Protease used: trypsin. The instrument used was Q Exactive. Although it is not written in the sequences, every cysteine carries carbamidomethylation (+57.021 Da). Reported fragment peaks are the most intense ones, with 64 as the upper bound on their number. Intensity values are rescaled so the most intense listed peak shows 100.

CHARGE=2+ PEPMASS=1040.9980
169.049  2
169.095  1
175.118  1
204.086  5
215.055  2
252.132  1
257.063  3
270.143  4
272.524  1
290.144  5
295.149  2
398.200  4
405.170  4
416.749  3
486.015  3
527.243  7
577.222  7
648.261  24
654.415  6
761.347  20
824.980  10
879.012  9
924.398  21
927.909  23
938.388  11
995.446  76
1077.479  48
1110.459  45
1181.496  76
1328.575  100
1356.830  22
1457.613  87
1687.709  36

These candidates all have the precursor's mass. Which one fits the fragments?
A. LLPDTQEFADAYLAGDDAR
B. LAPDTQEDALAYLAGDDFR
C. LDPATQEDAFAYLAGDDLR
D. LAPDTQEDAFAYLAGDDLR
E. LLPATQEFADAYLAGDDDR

E, namely LLPATQEFADAYLAGDDDR. Count the b and y ions that match: 2 for A, 1 for B, 1 for C, 1 for D and 13 for E.

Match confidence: 0.99
Fragment annotation:
169.10 internal-PA
175.12 y1
252.13 internal-PAT-H2O
270.14 internal-PAT
290.14 y2
398.20 internal-PATQ
405.17 y3
527.24 internal-PATQE
577.22 y5
648.26 y6
761.35 y7
924.40 y8
927.91 y17(2+)
995.45 y9
1110.46 y10
1181.50 y11
1328.58 y12
1457.61 y13